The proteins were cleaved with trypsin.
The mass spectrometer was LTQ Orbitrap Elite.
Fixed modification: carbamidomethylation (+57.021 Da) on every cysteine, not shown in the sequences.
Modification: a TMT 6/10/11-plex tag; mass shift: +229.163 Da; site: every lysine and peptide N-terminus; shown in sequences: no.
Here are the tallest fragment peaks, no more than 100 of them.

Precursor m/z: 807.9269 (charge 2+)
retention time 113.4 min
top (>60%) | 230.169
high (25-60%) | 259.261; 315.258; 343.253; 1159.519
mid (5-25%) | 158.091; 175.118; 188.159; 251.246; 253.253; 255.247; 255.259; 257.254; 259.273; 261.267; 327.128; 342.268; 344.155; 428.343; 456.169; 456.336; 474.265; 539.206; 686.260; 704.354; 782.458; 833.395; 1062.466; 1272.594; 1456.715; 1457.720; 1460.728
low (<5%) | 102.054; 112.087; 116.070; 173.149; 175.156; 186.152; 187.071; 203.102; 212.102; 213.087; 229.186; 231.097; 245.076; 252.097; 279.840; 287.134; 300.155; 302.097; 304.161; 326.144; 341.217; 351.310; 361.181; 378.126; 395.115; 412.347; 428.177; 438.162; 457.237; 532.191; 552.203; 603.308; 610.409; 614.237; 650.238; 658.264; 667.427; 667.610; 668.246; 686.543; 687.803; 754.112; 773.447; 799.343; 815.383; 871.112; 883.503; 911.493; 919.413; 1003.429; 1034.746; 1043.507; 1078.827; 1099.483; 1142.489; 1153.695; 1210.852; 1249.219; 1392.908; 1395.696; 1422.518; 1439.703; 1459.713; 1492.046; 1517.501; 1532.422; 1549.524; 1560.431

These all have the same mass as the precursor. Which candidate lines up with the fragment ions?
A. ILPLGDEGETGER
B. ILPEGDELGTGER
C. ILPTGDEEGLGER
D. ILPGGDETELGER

The peptide is ILPGGDETELGER (D). The b and y ions that match come to 8 for A, 8 for B, 9 for C and 16 for D.

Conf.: high, 99%
Ions assigned:
mz,ion
102.05,Imm-E
112.09,Imm-R-17
158.09,y1-17
175.12,y1
212.10,internal-PGG
230.17,intact tag
287.13,y2-17
300.16,internal-ELG
302.10,internal-GDE
304.16,y2
315.26,a1
327.13,internal-PGGD
343.25,b1
344.16,y3-17
361.18,y3
428.34,a2
456.17,internal-PGGDE
456.34,b2
457.24,y4-17
474.27,y4
603.31,y5
610.41,b4
667.43,b5
704.35,y6
782.46,b6
815.38,y7-18
833.40,y7
883.50,a7
911.49,b7
1062.47,y10
1142.49,y11-17
1159.52,y11
1272.59,y12